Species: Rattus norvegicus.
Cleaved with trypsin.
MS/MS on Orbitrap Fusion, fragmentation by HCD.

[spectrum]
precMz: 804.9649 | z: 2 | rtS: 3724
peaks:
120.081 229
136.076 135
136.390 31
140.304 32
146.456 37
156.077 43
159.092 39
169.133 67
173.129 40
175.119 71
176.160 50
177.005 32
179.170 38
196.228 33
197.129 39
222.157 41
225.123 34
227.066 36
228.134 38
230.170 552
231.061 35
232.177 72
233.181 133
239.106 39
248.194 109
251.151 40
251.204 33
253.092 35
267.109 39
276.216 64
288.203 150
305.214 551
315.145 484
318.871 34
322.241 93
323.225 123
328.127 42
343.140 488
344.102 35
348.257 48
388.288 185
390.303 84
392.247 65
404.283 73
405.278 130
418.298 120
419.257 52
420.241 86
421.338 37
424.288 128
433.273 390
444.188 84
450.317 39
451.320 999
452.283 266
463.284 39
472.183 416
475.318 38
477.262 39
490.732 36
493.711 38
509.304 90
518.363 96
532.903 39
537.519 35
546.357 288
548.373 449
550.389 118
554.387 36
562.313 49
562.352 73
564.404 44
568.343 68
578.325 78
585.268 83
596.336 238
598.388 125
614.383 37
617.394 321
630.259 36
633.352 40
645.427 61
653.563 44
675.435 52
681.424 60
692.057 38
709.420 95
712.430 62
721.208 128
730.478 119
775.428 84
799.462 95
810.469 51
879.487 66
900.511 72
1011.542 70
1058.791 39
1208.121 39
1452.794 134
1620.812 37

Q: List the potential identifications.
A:
1. (tmtpro)-FGSLTSNFK(tmtpro) (99%)

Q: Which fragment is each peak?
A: 451.320 (y1); 598.388 (y2); 712.430 (y3); 799.462 (y4); 900.511 (y5); 452.283 (b1); 509.304 (b2); 596.336 (b3); 709.420 (b4); 810.469 (b5); 1011.542 (b7); 578.325 (b3-H2O); 879.487 (b6-H2O); 424.288 (a1); 568.343 (a3); 681.424 (a4); 120.081 (imm F); 305.214 (whole tag)

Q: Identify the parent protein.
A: Fibrinogen alpha chain (Fga, P06399), residues 468 to 476 (not unique: other genes encoding it, 1).

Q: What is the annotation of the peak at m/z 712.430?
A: At m/z 712.430 the ion is y3, which denotes the last 3 residues (NFK), charge 1+.

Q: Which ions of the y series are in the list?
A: y1, y2, y3, y4 and y5.